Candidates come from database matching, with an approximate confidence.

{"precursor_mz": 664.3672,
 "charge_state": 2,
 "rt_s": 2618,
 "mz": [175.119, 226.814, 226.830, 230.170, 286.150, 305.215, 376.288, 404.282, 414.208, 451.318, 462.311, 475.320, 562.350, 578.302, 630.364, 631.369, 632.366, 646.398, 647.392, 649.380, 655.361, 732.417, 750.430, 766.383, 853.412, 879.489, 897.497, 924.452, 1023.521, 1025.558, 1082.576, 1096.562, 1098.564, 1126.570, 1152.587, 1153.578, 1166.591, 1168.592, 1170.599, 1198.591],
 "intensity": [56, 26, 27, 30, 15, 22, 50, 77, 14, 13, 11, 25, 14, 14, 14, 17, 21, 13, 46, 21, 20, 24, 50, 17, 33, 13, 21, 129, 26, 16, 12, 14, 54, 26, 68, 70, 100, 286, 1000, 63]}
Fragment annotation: 175.119 -> y1; 286.150 -> y3-NH3; 305.215 -> whole tag; 376.288 -> a1; 404.282 -> b1; 414.208 -> y4-NH3; 475.320 -> b2; 562.350 -> b3; 578.302 -> y5; 631.369 -> b4-H2O; 649.380 -> b4; 655.361 -> precursor-H2O²⁺; 732.417 -> b5-H2O; 750.430 -> b5; 766.383 -> y7; 853.412 -> y8; 879.489 -> b6-H2O; 897.497 -> b6; 924.452 -> y9; 1025.558 -> b7; 1082.576 -> b8
Assignment: (+304.21)-VASSTFQGAR 0.99
PTMs: a TMTpro tag on the N-terminus; Chemical formula: C51[13C]7H95N15[15N]2O18; Calculated mass: 1326.7217 Da; Mass error: -1.4 ppm; Explained intensity: 26%; Protein's organism: Bdellovibrio bacteriovorus; Measured neutral mass: 1326.720 Da; Residues whose order the peaks leave open: none

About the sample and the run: The biological source of the sample is Bdellovibrio bacteriovorus HD100. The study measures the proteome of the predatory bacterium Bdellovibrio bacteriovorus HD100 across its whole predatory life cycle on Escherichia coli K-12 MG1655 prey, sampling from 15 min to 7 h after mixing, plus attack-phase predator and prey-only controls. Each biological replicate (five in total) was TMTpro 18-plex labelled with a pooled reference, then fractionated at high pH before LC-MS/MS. Recorded for this sample: strain: HD100 and K-12 MG1655; material: cell pellet; genotype: wild type; medium: Ca/HEPES buffer. Proteolytic enzyme: trypsin. MS instrument: Orbitrap Fusion Lumos.